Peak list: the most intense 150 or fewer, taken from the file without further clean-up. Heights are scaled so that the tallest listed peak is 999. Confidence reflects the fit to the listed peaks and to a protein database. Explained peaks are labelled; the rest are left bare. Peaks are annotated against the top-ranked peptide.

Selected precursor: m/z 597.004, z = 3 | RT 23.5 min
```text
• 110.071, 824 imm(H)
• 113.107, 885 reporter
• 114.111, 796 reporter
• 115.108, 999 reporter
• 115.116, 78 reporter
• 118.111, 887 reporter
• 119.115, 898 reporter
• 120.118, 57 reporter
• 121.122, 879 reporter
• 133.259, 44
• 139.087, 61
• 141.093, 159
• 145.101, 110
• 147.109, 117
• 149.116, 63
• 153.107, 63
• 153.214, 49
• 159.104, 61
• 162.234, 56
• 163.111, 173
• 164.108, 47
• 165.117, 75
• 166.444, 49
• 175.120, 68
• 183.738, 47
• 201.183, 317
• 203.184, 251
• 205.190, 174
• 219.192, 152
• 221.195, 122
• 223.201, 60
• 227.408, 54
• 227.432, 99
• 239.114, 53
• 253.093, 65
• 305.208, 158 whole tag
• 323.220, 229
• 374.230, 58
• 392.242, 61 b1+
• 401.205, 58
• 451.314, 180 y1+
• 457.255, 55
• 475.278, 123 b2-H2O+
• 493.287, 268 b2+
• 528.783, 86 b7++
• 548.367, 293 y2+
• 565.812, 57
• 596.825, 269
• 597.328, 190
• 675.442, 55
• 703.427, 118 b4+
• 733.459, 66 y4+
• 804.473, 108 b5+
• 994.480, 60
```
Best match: (itraq8)-STPLTHDGQPK(itraq8)
Probability correct: 99%
Modified residues: an iTRAQ 8-plex tag on the N-terminus and an iTRAQ 8-plex tag on K11
Calculated monoisotopic mass: 1787.9991 Da
Explained intensity: 68%
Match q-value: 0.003
Precursor neutral mass: 1787.990 Da
Stretches of unproven order: P3-L4, H6-D7, G8-Q9

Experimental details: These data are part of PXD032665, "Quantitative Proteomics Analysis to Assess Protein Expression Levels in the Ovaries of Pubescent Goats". The sample was prepared from Capra hircus. Sample details: strain: Anhui white goat; material: ovary; itraq mix: prepubertal and pubertal ovaries. Proteins were subjected to digestion with trypsin. Spectrometer: Q Exactive HF.